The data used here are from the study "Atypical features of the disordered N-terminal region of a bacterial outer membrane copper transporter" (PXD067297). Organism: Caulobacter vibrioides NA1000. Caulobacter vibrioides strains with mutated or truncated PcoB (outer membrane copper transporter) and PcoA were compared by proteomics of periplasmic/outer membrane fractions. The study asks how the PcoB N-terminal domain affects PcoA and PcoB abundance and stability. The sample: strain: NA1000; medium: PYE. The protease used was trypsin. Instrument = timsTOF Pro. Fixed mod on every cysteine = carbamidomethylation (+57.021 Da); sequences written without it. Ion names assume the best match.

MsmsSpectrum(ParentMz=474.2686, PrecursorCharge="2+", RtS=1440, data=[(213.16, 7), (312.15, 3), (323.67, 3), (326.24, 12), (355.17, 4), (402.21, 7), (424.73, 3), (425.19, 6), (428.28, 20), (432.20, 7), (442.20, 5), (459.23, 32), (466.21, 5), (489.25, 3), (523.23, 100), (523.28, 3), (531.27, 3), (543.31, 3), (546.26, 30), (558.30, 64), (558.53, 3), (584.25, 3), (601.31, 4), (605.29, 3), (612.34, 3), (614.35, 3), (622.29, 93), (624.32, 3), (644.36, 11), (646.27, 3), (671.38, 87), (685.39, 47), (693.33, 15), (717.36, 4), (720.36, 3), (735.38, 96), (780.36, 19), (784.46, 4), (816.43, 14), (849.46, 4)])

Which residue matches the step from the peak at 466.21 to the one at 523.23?
With a residue mass of 57.02, glycine (G) matches the gap of 57.02.

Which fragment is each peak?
[(466.21, "y4"), (523.23, "y5"), (622.29, "y6"), (735.38, "y7"), (424.73, "y8++"), (213.16, "b2"), (326.24, "b3"), (402.21, "y4-CH4SO"), (558.30, "y6-CH4SO"), (671.38, "y7-CH4SO"), (717.36, "y7-H2O"), (784.46, "y8-CH4SO")]

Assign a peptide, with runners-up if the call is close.
* VILVGGM[Oxidation]SR [99%]